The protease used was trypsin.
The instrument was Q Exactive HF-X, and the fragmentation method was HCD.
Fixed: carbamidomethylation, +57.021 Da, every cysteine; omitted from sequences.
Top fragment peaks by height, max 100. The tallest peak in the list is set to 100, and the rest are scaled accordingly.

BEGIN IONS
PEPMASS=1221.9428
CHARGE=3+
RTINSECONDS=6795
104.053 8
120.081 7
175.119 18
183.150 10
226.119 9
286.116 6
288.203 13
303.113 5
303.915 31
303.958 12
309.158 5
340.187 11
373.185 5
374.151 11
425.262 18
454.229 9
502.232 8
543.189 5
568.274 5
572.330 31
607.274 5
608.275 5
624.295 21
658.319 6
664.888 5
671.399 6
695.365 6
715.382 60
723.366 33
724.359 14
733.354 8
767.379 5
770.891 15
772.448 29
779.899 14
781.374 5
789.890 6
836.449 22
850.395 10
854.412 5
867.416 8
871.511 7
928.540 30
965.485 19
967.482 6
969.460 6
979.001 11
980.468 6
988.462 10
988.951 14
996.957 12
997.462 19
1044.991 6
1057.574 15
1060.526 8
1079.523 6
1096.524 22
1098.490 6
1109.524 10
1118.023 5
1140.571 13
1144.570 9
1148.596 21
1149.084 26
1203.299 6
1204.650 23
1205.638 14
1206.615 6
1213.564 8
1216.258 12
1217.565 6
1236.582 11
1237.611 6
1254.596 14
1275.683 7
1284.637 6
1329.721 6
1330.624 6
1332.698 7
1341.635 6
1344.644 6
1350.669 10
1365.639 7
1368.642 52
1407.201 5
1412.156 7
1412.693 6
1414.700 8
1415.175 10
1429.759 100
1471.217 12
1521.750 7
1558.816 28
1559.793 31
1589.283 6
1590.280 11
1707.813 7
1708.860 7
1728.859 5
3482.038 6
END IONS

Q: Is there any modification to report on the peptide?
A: No modifications to list.

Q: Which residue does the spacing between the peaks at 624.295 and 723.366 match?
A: Peak-to-peak difference 99.071; matches valine (V), residue mass 99.068.

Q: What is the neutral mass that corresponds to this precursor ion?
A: (m/z − 1.00728) × 3 = 3662.807 Da.

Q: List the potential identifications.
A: GMNALHVLEMSANPLENNGIEPGAFEGVTVFHIR 99%

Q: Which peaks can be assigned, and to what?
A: 175.119: y1; 288.203: y2; 425.262: y3; 572.330: y4; 671.399: y5; 772.448: y6; 871.511: y7; 928.540: y8; 1057.574: y9; 1204.650: y10; 1275.683: y11; 1332.698: y12; 1429.759: y13; 715.382: y13^2+; 1558.816: y14; 779.899: y14^2+; 979.001: y18^2+; 1148.596: y21^2+; 1284.637: y24^2+; 1414.700: y26^2+; 1471.217: y27^2+; 1589.283: y29^2+; 303.113: b3; 374.151: b4; 624.295: b6; 723.366: b7; 836.449: b8; 965.485: b9; 1096.524: b10; 1254.596: b12; 1368.642: b13; 733.354: b14^2+; 789.890: b15^2+; 1707.813: b16; 854.412: b16^2+; 996.957: b19^2+; 1118.023: b21^2+; 770.891: y14-H2O^2+; 1341.635: y25-NH3^2+; 607.274: b6-NH3; 1236.582: b12-H2O; 724.359: b14-H2O^2+; 781.374: b15-NH3^2+; 988.462: b19-NH3^2+; 1044.991: b20-NH3^2+; 1109.524: b21-NH3^2+; 695.365: a7; 1216.258: parent-NH3^3+; 226.119: int PGA; 286.116: int NNG; 340.187: int PLE; 373.185: int PGAF; 454.229: int NPLE; 502.232: int PGAFE; 568.274: int PLENN; 104.053: M immonium; 120.081: F immonium; 997.462: b19^2+ isotope

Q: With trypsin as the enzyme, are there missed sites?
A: Missed cleavages: none.

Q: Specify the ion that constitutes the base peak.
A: m/z 1429.759: y13, the last 13 residues (PGAFEGVTVFHIR), charge 1+.

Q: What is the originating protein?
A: Asporin (Aspn, Q99MQ4), residues 186 to 219.

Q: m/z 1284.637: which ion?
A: m/z 1284.637 is labelled y24^2+, which refers to the last 24 residues (SANPLENNGIEPGAFEGVTVFHIR), charge 2+.